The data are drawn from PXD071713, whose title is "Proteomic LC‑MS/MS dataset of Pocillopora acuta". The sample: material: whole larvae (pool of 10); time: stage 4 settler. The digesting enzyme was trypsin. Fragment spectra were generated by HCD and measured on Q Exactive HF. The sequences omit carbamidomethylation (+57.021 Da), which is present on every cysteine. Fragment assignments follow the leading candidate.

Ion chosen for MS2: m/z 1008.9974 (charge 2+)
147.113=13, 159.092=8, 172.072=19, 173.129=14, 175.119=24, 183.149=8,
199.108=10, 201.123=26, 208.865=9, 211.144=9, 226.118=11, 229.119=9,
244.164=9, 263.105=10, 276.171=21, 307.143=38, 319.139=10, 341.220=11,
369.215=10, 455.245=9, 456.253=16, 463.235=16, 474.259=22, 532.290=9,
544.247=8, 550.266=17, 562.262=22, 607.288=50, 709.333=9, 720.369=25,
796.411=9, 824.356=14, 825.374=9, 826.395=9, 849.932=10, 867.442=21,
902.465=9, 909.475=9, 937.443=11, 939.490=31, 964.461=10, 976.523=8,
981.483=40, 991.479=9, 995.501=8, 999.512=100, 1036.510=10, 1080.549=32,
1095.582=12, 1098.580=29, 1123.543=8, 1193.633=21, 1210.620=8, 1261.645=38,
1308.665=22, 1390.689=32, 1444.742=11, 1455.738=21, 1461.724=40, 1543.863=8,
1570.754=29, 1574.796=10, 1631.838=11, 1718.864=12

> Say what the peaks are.
147.113,y1+ +K
307.143,y2+ +C
463.235,y4+ +GV
550.266,y5+ +S
607.288,y6+ +G
720.369,y7+ +L
867.442,y8+ +F
981.483,y9+ +N
1080.549,y10+ +V
1193.633,y11+ +I
1308.665,y12+ +D
1455.738,y13+ +F
1570.754,y14+ +D
849.932,y15++ +K
172.072,b2+ +GN
319.139,b3+ +F
562.262,b5+ +KD
709.333,b6+ +F
824.356,b7+ +D
937.443,b8+ +I
1036.510,b9+ +V
964.461,y9-NH3+
544.247,b5-H2O+
201.123,internal DI-CO
229.119,internal DI
263.105,internal DF
276.171,internal FK

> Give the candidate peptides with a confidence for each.
GNFKDFDIVNFLGSGVCK (very strong)

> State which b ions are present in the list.
b2, b3, b5, b6, b7, b8 and b9.